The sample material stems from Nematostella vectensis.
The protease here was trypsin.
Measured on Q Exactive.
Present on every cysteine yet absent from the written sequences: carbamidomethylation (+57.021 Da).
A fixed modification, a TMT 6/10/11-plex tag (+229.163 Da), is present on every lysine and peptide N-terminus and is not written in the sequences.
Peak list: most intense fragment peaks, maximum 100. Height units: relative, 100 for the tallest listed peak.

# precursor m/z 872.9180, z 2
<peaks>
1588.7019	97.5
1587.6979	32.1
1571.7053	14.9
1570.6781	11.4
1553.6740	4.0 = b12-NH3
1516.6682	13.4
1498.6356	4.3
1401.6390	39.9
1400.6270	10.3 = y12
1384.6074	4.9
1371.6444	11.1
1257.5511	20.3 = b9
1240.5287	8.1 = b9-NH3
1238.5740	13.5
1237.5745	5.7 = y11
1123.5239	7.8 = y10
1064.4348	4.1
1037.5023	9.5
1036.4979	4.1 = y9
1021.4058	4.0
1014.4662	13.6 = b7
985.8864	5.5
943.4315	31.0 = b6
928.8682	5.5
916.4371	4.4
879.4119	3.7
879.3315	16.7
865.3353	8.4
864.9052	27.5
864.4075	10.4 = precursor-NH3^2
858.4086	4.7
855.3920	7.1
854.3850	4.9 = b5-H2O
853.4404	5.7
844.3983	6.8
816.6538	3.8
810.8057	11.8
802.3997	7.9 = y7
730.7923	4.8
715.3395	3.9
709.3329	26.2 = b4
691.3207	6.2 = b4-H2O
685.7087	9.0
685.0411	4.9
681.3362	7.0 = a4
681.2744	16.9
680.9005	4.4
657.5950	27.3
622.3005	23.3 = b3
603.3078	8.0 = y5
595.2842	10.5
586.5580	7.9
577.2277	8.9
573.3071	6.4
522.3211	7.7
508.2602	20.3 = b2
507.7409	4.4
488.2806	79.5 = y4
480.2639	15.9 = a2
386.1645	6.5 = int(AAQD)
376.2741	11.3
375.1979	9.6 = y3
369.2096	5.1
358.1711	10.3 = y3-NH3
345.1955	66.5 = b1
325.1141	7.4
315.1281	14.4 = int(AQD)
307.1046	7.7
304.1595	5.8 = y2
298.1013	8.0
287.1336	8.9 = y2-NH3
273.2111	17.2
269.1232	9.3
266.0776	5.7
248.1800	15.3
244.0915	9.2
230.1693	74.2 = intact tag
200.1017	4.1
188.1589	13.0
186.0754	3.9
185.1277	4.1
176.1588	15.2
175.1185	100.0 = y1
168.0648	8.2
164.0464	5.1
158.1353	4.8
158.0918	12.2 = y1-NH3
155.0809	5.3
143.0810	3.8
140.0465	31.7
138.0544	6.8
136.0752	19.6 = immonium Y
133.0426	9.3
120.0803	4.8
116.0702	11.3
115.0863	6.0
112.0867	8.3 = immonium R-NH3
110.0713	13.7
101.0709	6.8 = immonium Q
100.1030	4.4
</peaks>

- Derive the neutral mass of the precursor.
  1743.821 Da = 2 × (m/z − 1.00728).

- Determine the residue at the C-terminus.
  Arginine, i.e. R.

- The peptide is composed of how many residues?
  A total of 13 residues.

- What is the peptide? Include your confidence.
  * DYNSYAAQDIAER	very strong, 99%